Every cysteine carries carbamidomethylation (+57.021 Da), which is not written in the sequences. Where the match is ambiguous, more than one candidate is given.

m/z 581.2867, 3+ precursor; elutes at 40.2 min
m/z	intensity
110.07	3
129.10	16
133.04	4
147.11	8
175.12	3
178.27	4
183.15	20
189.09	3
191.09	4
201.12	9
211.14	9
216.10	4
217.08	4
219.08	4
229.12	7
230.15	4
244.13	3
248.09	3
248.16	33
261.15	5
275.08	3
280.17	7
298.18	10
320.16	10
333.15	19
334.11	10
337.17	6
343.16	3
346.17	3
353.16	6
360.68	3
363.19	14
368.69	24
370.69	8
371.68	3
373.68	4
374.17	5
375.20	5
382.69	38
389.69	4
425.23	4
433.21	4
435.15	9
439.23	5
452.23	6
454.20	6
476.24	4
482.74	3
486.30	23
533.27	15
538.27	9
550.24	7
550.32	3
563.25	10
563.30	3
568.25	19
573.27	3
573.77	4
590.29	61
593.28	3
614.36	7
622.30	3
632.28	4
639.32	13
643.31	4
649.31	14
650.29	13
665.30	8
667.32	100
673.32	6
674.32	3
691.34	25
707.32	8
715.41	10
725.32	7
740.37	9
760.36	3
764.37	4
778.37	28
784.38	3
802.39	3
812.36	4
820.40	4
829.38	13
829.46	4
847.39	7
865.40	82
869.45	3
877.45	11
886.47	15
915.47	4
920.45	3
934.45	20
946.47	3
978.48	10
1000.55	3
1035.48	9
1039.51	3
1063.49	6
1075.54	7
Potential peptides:
1) TNHTNVPISSTGGTNNK (0.99)
Elemental formula: C70H116N24O28
Calculated mass: 1740.8391 Da
Precursor mass error: -0.5 ppm
Matched intensity: 61%
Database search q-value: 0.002
Residues whose order the peaks leave open: T1-N2
Ions assigned: 110.07 = Imm-H, 129.10 = y1-18, 147.11 = y1, 183.15 = internal PI-28, 189.09 = internal ST, 201.12 = internal IS, 211.14 = internal PI, 216.10 = b2, 244.13 = y2-17, 261.15 = y2, 280.17 = internal PIS-18, 298.18 = internal PIS, 337.17 = y7-18^2+, 346.17 = y7^2+, 353.16 = b3, 373.68 = b7-18^2+, 374.17 = b7-17^2+, 375.20 = y3, 382.69 = b7^2+, 439.23 = b8^2+, 452.23 = internal HTNV, 454.20 = b4, 476.24 = y4, 482.74 = b9^2+, 533.27 = y5, 538.27 = y11^2+, 550.24 = b5-18, 568.25 = b5, 590.29 = y6, 639.32 = a6, 649.31 = b6-18, 650.29 = b6-17, 667.32 = b6, 673.32 = y7-18, 691.34 = y7, 760.36 = y8-18, 764.37 = b7, 778.37 = y8, 847.39 = y9-18, 865.40 = y9, 877.45 = b8, 946.47 = b9-18, 978.48 = y10, 1075.54 = y11

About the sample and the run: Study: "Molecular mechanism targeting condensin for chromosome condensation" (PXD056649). Sample source (organism): Saccharomyces cerevisiae. Sample details: material: recombinant full-length Sgo1 with condensin holo-complex; treatment: BS3 crosslinking; extract: gel band, GluC then trypsin digest. Digestion: trypsin. Acquisition was done on Orbitrap Fusion Lumos.